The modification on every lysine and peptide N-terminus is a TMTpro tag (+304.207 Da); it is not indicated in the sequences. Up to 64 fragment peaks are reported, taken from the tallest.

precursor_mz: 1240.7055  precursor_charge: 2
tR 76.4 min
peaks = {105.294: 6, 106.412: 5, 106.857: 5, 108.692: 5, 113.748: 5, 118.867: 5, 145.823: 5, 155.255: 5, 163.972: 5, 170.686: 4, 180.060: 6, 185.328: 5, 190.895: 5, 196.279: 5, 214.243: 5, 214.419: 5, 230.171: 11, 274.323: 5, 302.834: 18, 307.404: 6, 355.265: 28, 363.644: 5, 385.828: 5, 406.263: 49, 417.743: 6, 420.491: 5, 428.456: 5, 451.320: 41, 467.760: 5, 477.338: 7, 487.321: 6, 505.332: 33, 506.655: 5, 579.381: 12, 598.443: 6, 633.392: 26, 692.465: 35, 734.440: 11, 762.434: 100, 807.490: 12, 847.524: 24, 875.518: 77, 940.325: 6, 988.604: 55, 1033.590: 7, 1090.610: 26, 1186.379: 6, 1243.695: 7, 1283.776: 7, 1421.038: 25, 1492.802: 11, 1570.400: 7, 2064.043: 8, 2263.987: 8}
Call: TVQELLPASFGPEDLQK, 0.99
Molecular formula: C100[13C]14H184N22[15N]4O34; Theoretical neutral mass: 2479.3819 Da; Precursor mass error: +5.8 ppm; Explained intensity: 67%; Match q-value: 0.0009; Measured neutral mass: 2479.396 Da; Stretches of unproven order: P7-F10, P12-E13
Assigned peaks:
406.263  b1
451.320  y1
477.338  a2
487.321  b2-18
505.332  b2
579.381  y2
633.392  b3
692.465  y3
734.440  a4
762.434  b4
807.490  y4
847.524  a5
875.518  b5
988.604  b6
1033.590  y6
1090.610  y7
1492.802  y11

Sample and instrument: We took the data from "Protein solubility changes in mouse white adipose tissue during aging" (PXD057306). The sample was sourced from Mus musculus. Digest: trypsin. Instrument and fragmentation method: Q Exactive HF, HCD.